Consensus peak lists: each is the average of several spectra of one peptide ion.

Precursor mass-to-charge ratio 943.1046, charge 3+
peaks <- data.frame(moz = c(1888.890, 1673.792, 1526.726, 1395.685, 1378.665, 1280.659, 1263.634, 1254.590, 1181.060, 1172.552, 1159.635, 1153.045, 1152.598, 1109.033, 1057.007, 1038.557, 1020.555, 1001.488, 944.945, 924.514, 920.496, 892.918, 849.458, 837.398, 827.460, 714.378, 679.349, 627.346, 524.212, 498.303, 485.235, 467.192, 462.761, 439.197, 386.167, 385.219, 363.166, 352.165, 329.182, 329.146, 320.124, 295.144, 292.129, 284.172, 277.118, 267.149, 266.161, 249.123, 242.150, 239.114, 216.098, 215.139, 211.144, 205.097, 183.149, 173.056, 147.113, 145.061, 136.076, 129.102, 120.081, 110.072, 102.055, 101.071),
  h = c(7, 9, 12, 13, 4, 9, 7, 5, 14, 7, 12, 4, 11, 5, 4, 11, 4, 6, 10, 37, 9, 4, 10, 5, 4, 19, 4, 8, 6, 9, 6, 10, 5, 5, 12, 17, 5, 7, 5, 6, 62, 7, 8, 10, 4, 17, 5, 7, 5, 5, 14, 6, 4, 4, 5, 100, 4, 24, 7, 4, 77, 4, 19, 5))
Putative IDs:
1. [Carbamyl]-EFFGSSQLSQFMDQNNPLSEITHK	confident, 99%
PTMs: carbamylation on the N-terminus
Theoretical neutral mass: 2826.2919 Da
Cleavages seen: 21 of 23
Order taken from the database: S6-Q7, S9-Q10
Peak assignments: 101.07 immonium Q, 102.06 immonium E, 110.07 immonium H, 120.08 immonium F, 129.10 y1-H2O, 145.06 a1, 147.11 y1, 173.06 b1, 183.15 internal-PL-CO, 205.10 internal-FG, 211.14 internal-PL, 215.14 internal-IT, 216.10 internal-SQ, 239.11 internal-TH, 242.15 internal-QL, 266.16 y2-H2O, 267.15 internal-FF-CO, 284.17 y2, 292.13 a2, 295.14 internal-FF, 320.12 b2, 329.18 internal-SQL, 352.17 internal-FFG, 363.17 internal-SQF, 385.22 y3, 439.20 a3, 462.76 y8²⁺, 467.19 b3, 498.30 y4, 524.21 b4, 627.35 y5, 714.38 y6, 827.46 y7, 837.40 y14²⁺, 892.92 y15-NH3²⁺, 924.51 y8, 944.95 y16²⁺, 1001.49 y17²⁺, 1020.56 y9-H2O, 1038.56 y9, 1057.01 y18-NH3²⁺, 1109.03 y19²⁺, 1152.60 y10, 1172.55 y21-NH3²⁺, 1181.06 y21²⁺, 1254.59 y22²⁺, 1263.63 y11-NH3, 1280.66 y11, 1378.67 y12-NH3, 1395.69 y12, 1526.73 y13, 1673.79 y14, 1888.89 y16

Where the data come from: The sample derives from Escherichia coli. The experiment used HCD for fragmentation.